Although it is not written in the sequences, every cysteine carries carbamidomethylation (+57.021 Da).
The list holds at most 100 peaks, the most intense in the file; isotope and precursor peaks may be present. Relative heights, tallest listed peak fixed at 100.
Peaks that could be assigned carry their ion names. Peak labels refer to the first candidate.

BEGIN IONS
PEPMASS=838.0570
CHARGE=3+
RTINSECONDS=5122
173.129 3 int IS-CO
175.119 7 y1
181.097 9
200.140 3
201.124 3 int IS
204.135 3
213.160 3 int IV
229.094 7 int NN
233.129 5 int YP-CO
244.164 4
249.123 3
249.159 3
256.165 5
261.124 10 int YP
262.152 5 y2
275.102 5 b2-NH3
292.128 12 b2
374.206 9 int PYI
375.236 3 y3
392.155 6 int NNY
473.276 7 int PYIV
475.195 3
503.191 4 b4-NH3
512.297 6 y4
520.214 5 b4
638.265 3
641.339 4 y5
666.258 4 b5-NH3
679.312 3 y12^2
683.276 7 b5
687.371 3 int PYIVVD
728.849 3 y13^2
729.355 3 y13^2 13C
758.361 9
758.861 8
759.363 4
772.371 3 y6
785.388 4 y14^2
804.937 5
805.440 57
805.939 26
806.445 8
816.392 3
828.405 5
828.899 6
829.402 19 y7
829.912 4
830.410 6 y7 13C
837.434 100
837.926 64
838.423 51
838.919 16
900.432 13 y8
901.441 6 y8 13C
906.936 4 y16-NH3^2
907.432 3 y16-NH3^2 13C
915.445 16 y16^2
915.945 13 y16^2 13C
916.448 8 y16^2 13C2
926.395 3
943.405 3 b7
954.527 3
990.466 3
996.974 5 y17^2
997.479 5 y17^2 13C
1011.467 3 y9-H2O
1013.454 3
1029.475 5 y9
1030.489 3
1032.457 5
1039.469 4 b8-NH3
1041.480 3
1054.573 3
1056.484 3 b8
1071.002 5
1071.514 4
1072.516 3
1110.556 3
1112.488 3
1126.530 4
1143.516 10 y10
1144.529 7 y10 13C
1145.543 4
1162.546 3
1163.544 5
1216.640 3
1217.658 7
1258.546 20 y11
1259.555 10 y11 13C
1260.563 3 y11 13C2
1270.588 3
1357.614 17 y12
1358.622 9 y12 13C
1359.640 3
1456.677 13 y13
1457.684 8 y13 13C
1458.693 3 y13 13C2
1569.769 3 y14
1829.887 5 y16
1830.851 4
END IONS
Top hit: YQNNYPYIVVDNEAGMEHISR (prob. 99%)
Modified residues: none
Formula: C110H162N30O36S
Monoisotopic mass: 2511.1489 Da
Mass error: +0.1 ppm
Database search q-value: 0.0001
Residues the ladder does not order: Y1-Q2, P6-Y7

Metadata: Protein cleavage by trypsin.